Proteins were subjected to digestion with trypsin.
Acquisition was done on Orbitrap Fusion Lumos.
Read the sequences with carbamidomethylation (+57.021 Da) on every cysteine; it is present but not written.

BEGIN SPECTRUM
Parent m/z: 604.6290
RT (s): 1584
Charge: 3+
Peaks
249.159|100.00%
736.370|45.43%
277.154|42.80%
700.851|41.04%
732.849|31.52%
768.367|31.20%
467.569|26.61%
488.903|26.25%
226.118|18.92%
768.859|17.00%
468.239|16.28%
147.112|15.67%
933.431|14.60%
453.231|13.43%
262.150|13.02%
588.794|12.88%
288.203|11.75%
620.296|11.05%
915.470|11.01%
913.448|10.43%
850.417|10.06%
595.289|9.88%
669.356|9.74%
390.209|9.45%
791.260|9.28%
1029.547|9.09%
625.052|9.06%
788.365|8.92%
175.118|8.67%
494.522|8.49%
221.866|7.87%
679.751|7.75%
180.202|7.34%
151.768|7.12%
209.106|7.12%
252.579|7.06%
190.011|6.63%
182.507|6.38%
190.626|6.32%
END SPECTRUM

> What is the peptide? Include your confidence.
- YIAPQM[+15.9949]IENAM[+15.9949]KQSR (prob. 0.99)

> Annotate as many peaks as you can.
y1	175.118
y2	262.150
y3	390.209
y6	736.370
y7	850.417
y10++	620.296
y12++	732.849
y12+++	488.903
y13++	768.367
b2	277.154
y12-CH4SO++	700.851
a2	249.159
internal PQ	226.118